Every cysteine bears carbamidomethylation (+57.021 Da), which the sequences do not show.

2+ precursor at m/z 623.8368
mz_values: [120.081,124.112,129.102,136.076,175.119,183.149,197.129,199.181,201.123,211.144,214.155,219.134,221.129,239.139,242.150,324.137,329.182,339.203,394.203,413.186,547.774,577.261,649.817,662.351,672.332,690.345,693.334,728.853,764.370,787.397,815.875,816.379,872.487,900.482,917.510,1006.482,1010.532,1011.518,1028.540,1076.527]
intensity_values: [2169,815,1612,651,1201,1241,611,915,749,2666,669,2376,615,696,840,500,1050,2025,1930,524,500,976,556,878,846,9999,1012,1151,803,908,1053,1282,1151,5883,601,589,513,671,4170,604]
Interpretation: KFGEDLPIQLS - very strong
Theoretical neutral mass: 1245.6605 Da | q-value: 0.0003 | Source protein: Exonuclease 3'-5' domain-containing protein 2 (EXD2, Q9NVH0) | Organism: Homo sapiens
Fragment matches:
immonium F: 120.081
internal-LP-28: 183.149
y2-18: 201.123
internal-LP: 211.144
internal-IQ-28: 214.155
y2: 219.134
internal-IQ: 242.150
y3-18: 329.182
internal-PIQ: 339.203
b7^2+: 394.203
b5: 577.261
a6: 662.351
b6-18: 672.332
b6: 690.345
b7: 787.397
a8: 872.487
b8: 900.482
b9-18: 1010.532
b9-17: 1011.518
b9: 1028.540

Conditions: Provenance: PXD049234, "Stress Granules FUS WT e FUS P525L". The biological material was derived from Homo sapiens. Sample conditions: material: stress granule immunoprecipitate; genotype: FUS wild type; treatment: anti-GFP pull-down (GFP-G3BP1); stress: sodium arsenite 0.5 mM. For digestion, trypsin was used. Measured on Orbitrap Exploris 480 (HCD).